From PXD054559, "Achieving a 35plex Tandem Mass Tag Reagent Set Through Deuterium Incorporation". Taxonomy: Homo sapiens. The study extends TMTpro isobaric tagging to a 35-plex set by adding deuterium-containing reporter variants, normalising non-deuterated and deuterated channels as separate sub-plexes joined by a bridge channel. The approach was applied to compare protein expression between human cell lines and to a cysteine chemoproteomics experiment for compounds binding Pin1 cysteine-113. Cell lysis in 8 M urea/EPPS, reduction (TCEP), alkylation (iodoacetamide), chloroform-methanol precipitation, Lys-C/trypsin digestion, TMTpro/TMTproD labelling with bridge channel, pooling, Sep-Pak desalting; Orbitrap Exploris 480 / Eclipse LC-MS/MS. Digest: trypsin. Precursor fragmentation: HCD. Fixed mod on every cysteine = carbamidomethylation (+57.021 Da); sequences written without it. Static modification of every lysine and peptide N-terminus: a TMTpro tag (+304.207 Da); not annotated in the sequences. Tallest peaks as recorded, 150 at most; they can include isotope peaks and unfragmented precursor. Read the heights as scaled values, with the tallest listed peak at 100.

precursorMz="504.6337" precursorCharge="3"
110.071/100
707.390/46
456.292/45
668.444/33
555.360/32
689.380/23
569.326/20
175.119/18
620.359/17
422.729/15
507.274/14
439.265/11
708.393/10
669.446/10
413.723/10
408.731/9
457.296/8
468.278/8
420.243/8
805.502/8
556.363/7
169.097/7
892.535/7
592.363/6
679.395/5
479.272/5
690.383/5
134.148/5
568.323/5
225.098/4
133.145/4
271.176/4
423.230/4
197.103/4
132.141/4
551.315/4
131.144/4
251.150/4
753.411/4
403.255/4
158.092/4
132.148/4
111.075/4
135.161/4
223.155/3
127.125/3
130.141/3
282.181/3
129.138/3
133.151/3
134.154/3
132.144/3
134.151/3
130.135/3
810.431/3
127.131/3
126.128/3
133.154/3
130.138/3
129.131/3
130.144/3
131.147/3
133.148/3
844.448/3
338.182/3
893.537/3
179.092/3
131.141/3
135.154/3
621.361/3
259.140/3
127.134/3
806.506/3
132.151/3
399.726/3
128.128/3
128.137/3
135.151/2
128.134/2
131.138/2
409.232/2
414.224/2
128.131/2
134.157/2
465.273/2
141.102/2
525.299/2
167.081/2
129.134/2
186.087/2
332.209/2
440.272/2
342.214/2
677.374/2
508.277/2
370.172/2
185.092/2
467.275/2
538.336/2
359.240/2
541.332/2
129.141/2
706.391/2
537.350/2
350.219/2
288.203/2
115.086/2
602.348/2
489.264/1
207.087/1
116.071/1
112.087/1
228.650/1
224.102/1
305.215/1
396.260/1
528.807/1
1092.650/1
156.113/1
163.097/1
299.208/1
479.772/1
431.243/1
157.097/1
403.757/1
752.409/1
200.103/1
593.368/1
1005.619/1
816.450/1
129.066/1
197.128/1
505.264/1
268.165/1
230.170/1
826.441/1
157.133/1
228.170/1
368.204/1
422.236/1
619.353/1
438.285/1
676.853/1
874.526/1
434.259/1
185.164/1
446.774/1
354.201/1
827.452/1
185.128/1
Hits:
1. DSLSHLVPALR (0.99)
Monoisotopic mass: 1510.8792 Da
Intensity explained: 86%
Backbone bonds with an ion: 10 of 10
Protein match: Integrator complex subunit 4 (INTS4, Q96HW7)
Position in protein: 578-588
Organism: Homo sapiens
Neutral mass: 1510.879 Da
Fragment annotation: 110.071 imm. H, 111.075 imm. H 13C, 112.087 imm. R-NH3, 126.128 reporter, 127.125 reporter, 127.131 reporter, 127.134 reporter, 128.128 reporter, 128.131 reporter, 128.134 reporter, 128.137 reporter, 129.131 reporter, 129.134 reporter, 129.138 reporter, 129.141 reporter, 130.135 reporter, 130.138 reporter, 130.141 reporter, 130.144 reporter, 131.138 reporter, 131.141 reporter, 131.144 reporter, 131.147 reporter, 132.141 reporter, 132.144 reporter, 132.148 reporter, 132.151 reporter, 133.145 reporter, 133.148 reporter, 133.151 reporter, 133.154 reporter, 134.148 reporter, 134.151 reporter, 134.154 reporter, 134.157 reporter, 135.151 reporter, 135.154 reporter, 135.161 reporter, 141.102 int PA-CO, 157.133 int AL-CO, 158.092 y1-NH3, 169.097 int PA, 175.119 y1, 185.128 int AL, 197.103 int SH-CO, 197.128 int VP, 207.087 int SH-H2O, 223.155 int HL-CO, 225.098 int SH, 228.650 y4 2+, 251.150 int HL, 268.165 int VPA, 271.176 y2-NH3, 282.181 int PAL, 288.203 y2, 305.215 tag ion, 338.182 int LSH, 342.214 y3-NH3, 350.219 int HLV, 359.240 y3, 403.255 y7 2+, 403.757 y7 2+ 13C, 413.723 b5-H2O 2+, 414.224 b5-H2O 2+ 13C, 420.243 b1, 422.729 b5 2+, 423.230 b5 2+ 13C, 438.285 y4-H2O, 439.265 y4-NH3, 440.272 y4-NH3 13C, 446.774 y8 2+, 456.292 y4, 457.296 y4 13C, 479.272 b6 2+, 479.772 b6 2+ 13C, 489.264 b2-H2O, 507.274 b2, 508.277 b2 13C, 528.807 b7 2+, 538.336 y5-NH3, 555.360 y5, 556.363 y5 13C, 568.323 b8-H2O 2+, 592.363 a3, 593.368 a3 13C, 602.348 b3-H2O, 620.359 b3, 621.361 b3 13C, 668.444 y6, 669.446 y6 13C, 679.395 a4, 689.380 b4-H2O, 690.383 b4-H2O 13C, 707.390 b4, 708.393 b4 13C, 805.502 y7, 806.506 y7 13C, 816.450 a5, 826.441 b5-H2O, 827.452 b5-H2O 13C, 844.448 b5, 874.526 y8-H2O, 892.535 y8, 893.537 y8 13C, 1005.619 y9, 1092.650 y10